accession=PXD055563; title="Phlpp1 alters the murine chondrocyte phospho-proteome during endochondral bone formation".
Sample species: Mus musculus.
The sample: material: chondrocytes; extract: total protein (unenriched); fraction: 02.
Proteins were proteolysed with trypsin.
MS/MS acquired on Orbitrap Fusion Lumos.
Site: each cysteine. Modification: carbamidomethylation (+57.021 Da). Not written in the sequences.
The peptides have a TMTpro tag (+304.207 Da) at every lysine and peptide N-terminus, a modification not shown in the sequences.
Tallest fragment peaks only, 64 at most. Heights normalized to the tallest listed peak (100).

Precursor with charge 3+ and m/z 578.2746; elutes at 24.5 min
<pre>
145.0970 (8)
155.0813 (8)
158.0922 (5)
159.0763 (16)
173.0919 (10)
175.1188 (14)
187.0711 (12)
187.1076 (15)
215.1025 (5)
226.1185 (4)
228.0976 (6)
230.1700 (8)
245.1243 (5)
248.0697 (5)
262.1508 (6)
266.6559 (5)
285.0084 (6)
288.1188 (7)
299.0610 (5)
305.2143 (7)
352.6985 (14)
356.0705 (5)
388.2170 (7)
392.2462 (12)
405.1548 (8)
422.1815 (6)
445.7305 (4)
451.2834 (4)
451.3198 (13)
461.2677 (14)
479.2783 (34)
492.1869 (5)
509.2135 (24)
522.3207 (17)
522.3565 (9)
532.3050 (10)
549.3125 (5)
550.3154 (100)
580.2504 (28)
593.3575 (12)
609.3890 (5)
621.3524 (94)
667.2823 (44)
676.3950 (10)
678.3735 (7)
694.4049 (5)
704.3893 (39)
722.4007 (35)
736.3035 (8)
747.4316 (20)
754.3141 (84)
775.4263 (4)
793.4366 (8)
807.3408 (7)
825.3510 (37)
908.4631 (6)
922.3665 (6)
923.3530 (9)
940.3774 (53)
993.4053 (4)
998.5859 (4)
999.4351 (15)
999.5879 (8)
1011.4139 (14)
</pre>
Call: SSAATAN(+0.98)ASSASCSR - 99%
PTMs: deamidation on N7 | Precursor error: +0.1 ppm | Bond coverage: 14 of 14 | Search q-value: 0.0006 | Source protein: Cytoskeleton-associated protein 4 (Ckap4, Q8BMK4) | Species: Mus musculus | Observed mass: 1731.802 Da | Order not fixed by the main ion series: none
Peak assignments:
<pre>
145.0970 (8) int. AT-CO
155.0813 (8) int. AT-H2O
158.0922 (5) y1-NH3
159.0763 (16) int. SA
173.0919 (10) int. AT
175.1188 (14) y1
187.0711 (12) int. AN(+0.98)
187.1076 (15) none
215.1025 (5) none
226.1185 (4) none
228.0976 (6) none
230.1700 (8) none
245.1243 (5) y2-NH3
248.0697 (5) int. SC
262.1508 (6) y2
266.6559 (5) none
285.0084 (6) none
288.1188 (7) int. TAN(+0.98)
299.0610 (5) none
305.2143 (7) intact tag
352.6985 (14) none
356.0705 (5) none
388.2170 (7) none
392.2462 (12) b1
405.1548 (8) y3-NH3
422.1815 (6) y3
445.7305 (4) none
451.2834 (4) a2
451.3198 (13) none
461.2677 (14) b2-H2O
479.2783 (34) b2
492.1869 (5) y4-NH3
509.2135 (24) y4
522.3207 (17) a3
522.3565 (9) none
532.3050 (10) b3-H2O
549.3125 (5) none
550.3154 (100) b3
580.2504 (28) y5
593.3575 (12) a4
609.3890 (5) none
621.3524 (94) b4
667.2823 (44) y6
676.3950 (10) none
678.3735 (7) none
694.4049 (5) a5
704.3893 (39) b5-H2O
722.4007 (35) b5
736.3035 (8) y7-H2O
747.4316 (20) none
754.3141 (84) y7
775.4263 (4) b6-H2O
793.4366 (8) b6
807.3408 (7) y8-H2O
825.3510 (37) y8
908.4631 (6) b7
922.3665 (6) y9-H2O
923.3530 (9) y9-NH3
940.3774 (53) y9
993.4053 (4) y10-H2O
998.5859 (4) none
999.4351 (15) none
999.5879 (8) none
1011.4139 (14) y10
</pre>